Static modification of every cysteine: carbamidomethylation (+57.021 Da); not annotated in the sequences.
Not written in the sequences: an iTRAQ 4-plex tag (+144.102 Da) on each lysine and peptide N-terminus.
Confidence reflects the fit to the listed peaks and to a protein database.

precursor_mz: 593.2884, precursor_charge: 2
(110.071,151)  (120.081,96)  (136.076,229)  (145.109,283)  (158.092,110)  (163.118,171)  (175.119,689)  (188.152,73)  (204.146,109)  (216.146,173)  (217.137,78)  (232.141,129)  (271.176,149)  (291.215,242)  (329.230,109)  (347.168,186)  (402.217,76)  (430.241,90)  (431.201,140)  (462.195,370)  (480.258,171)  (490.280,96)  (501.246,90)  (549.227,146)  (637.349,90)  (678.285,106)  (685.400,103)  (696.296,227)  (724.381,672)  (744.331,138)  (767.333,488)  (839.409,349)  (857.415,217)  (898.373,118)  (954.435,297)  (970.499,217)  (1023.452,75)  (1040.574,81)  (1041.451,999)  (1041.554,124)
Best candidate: SDDSFAMIR
Estimated probability: 99%
Modifications: only the fixed ones
Formula: C47[13C]3H80N13[15N]O17S
Matched intensity: 57%
Cleavages seen: 8 of 8
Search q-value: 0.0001
Precursor neutral mass: 1184.562 Da
Cleavage: one end was not made by the enzyme
Ion assignments: 120.08 = F immonium, 145.11 = tag ion, 158.09 = y1-NH3, 175.12 = y1, 204.15 = a1, 232.14 = b1, 271.18 = y2-NH3, 347.17 = b2, 402.22 = y3-NH3, 462.20 = b3, 490.28 = y4, 549.23 = b4, 637.35 = y5, 678.29 = b5-H2O, 696.30 = b5, 724.38 = y6, 767.33 = b6, 839.41 = y7, 898.37 = b7, 954.44 = y8

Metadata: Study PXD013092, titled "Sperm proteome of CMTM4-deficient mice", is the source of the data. The sample material stems from Mus musculus. Recorded for this sample: material: sperm; itraq mix: Cmtm4 knockout and wild type. Enzyme: trypsin. Note that the instrument was Q Exactive.